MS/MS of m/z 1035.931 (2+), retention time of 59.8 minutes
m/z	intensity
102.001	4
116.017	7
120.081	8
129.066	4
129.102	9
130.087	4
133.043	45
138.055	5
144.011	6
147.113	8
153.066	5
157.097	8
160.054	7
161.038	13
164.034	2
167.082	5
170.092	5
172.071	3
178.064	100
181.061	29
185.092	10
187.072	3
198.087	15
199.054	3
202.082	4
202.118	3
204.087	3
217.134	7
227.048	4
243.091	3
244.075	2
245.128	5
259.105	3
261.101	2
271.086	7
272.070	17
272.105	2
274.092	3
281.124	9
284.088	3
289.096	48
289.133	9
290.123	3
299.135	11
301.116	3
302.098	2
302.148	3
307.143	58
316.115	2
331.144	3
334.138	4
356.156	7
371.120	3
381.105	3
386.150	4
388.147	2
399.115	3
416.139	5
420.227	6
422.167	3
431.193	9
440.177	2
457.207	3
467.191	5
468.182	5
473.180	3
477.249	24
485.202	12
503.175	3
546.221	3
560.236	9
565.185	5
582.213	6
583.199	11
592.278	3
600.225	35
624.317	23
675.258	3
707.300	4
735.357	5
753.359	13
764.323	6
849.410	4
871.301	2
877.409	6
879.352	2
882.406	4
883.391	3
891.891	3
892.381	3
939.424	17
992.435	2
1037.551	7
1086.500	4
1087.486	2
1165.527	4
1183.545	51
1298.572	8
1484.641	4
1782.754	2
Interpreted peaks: {"120.081": "immonium F", "129.102": "y1-H2O", "130.087": "y1-NH3", "133.043": "a1", "147.113": "y1", "157.097": "int PS-CO", "167.082": "int PS-H2O", "172.071": "int NG", "185.092": "int PS", "187.072": "int GE", "202.082": "int SN", "217.134": "int PF-CO", "245.128": "int PF", "259.105": "int SNG", "261.101": "a2", "271.086": "b2-H2O", "272.070": "b2-NH3", "281.124": "int PSN-H2O", "284.088": "int GED-H2O", "289.096": "b2", "289.133": "y2-H2O", "299.135": "int PSN", "301.116": "int NGE", "302.098": "int GED", "302.148": "int PFG", "307.143": "y2", "316.115": "int GEE", "331.144": "int GIC(+57.02)", "334.138": "int FGE", "356.156": "int PSNG", "386.150": "b3", "388.147": "int SNGE", "416.139": "int NGED", "420.227": "y3", "431.193": "int PFGE", "473.180": "b4", "477.249": "y4", "485.202": "int PSNGE", "560.236": "int PFGEE", "592.278": "y10++", "600.225": "int PSNGED", "624.317": "y5", "707.300": "int PFGEEF", "735.357": "y6-H2O", "753.359": "y6", "882.406": "y7", "891.891": "y16++", "939.424": "y8", "1086.500": "y9", "1165.527": "y10-H2O", "1183.545": "y10", "1298.572": "y11", "1484.641": "y13", "1782.754": "y16"}
Sequence: C(+57.02)QPSNGEDPFGEEFGIC(+57.02)K 0.99
Modifications: carbamidomethylation on C1 and carbamidomethylation on C17
Calculated monoisotopic mass: 2069.8459 Da
Matched intensity: 64%
Backbone bonds with an ion: 15 of 17
Order taken from the database: C1-Q2, G6-E7

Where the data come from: The origin of the sample is Homo sapiens. Recorded for this sample: strain: HUVEC (primary human umbilical vein endothelial cells); material: cell culture supernatant (secretome); treatment: interleukin-1 beta; method: shotgun LC-MS/MS, Q Exactive. The enzyme used for digestion was trypsin. For these spectra the fragmentation method was HCD.